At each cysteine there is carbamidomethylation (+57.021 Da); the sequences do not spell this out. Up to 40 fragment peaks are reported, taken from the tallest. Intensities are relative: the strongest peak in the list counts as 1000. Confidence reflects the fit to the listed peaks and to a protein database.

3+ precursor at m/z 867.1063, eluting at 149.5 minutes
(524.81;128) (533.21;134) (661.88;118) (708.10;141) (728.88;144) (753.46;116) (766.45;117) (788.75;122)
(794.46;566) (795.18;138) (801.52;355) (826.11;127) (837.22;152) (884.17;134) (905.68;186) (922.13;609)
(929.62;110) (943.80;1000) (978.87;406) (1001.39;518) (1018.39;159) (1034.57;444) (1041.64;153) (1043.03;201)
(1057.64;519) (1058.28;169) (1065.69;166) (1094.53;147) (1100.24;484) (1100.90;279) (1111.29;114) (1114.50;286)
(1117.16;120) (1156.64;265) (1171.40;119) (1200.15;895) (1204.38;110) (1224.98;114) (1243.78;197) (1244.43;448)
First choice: ISSLDQLLEGESYVCGSIEPFKK - 90%
PTMs: only the fixed ones | Formula: C115H183N27O39S | Mass error: +3.2 ppm | Matched intensity: 31% | Measured neutral mass: 2598.297 Da | Stretches of unproven order: D5-Q6, L8-E11, S12-V14, G16-K23
Explained peaks:
(524.81;128)[none] (533.21;134)[none] (661.88;118)[none] (708.10;141)[y12++] (728.88;144)[none] (753.46;116)[none] (766.45;117)[none] (788.75;122)[none]
(794.46;566)[none] (795.18;138)[none] (801.52;355)[none] (826.11;127)[none] (837.22;152)[none] (884.17;134)[none] (905.68;186)[y8] (922.13;609)[y16++]
(929.62;110)[none] (943.80;1000)[none] (978.87;406)[y17++] (1001.39;518)[none] (1018.39;159)[none] (1034.57;444)[none] (1041.64;153)[none] (1043.03;201)[none]
(1057.64;519)[none] (1058.28;169)[none] (1065.69;166)[y9] (1094.53;147)[none] (1100.24;484)[y19++] (1100.90;279)[none] (1111.29;114)[none] (1114.50;286)[none]
(1117.16;120)[none] (1156.64;265)[y20++] (1171.40;119)[none] (1200.15;895)[y21++] (1204.38;110)[none] (1224.98;114)[none] (1243.78;197)[y22++] (1244.43;448)[none]

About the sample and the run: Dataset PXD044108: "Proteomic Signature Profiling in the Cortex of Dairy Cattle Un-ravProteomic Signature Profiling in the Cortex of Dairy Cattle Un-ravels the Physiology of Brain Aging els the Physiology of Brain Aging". Organism(s): Bos taurus. Sample conditions: material: brain cortex; health: healthy; treatment: aged (16-24 years). Proteolysis was carried out with trypsin. Spectra from LTQ Orbitrap, fragmentation method CID. Fragments were measured at unit resolution, so match them within 0.5 m/z.